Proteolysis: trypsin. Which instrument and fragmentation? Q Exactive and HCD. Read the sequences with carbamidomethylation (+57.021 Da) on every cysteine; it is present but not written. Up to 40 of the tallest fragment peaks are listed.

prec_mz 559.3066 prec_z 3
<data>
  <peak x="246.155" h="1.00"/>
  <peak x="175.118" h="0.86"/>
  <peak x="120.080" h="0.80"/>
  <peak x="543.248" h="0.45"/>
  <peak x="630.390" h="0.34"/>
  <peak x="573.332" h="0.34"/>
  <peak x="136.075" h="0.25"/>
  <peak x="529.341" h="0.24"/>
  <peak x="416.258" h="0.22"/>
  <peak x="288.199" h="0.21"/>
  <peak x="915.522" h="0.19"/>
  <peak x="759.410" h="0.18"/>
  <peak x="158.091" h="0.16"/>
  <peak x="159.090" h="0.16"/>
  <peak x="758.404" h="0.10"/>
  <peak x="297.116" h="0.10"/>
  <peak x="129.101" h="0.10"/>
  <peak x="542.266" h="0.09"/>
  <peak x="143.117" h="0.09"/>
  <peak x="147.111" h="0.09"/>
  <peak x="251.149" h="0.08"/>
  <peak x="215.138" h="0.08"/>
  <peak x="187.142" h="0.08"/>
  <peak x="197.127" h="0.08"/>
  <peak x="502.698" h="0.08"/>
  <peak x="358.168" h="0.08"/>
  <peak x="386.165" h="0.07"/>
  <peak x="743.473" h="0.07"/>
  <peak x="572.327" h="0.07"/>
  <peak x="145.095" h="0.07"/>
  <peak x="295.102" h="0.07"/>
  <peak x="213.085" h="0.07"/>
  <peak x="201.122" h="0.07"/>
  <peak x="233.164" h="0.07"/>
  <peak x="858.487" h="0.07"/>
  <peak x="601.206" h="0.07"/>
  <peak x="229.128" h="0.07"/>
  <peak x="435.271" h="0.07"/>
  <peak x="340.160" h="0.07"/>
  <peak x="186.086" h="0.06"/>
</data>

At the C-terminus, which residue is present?
Arginine, symbol R.

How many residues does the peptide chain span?
A total of 15 residues.

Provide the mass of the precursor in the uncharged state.
Computed: 1674.898 Da. Method: (m/z − 1.00728) × 3.

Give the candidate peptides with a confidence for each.
ATLSQM(ox)LGDLTLQLR (very strong)

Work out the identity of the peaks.
a2 at 145.095, y1-NH3 at 158.091, y1 at 175.118, y2 at 288.199, y3 at 416.258, y4 at 529.341, y5 at 630.390, y6 at 743.473, y8 at 915.522